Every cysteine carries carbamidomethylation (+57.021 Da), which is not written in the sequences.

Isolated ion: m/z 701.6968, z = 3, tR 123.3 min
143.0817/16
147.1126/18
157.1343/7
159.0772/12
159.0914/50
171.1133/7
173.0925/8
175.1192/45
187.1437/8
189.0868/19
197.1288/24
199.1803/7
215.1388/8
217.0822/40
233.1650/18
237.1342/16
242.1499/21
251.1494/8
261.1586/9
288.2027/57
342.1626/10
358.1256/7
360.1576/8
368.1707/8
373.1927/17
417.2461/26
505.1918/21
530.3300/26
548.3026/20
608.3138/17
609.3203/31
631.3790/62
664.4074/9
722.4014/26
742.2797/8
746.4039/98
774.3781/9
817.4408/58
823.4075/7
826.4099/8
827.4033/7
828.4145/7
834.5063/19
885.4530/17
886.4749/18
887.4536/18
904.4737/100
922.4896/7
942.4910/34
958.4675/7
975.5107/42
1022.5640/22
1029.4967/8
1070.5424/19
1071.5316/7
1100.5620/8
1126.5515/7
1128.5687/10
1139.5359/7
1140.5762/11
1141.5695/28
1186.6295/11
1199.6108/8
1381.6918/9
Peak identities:
y1+ 175.12
y2+ 288.20
y3+ 417.25
y4+ 530.33
y5+ 631.38
y6+ 746.40
y7+ 817.44
y8+ 904.47
y9+ 975.51
b2+ 143.08
b3+ 242.15
b4+ 373.19
b6+ 609.32
b7+ 722.40
b9+ 942.49
b10+ 1128.57
b11+ 1199.61
y8-NH3+ 887.45
internal AS 159.08
internal AV 171.11
internal TL-CO 187.14
internal DT-CO 189.09
internal TL-H2O 197.13
internal TL 215.14
internal DT 217.08
internal VH 237.13
internal HL 251.15
imm. W 159.09
Rank 1: AAVMVHLYGWASADTLEIR
Chance of being right: 0.99
Modifications: none | Molecular formula: C95H147N25O27S | Calculated monoisotopic mass: 2102.0619 Da | Bond coverage: 15 of 18 | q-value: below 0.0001 | Taxon: Bdellovibrio bacteriovorus

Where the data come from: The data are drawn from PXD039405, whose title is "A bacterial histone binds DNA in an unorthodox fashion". Experimental condition: organism: Bdellovibrio bacteriovorus; material: cells; extract: whole cell extract; method: Q Exactive, HCD, 120 min gradient. The protease used was trypsin. Which fragmentation method? HCD.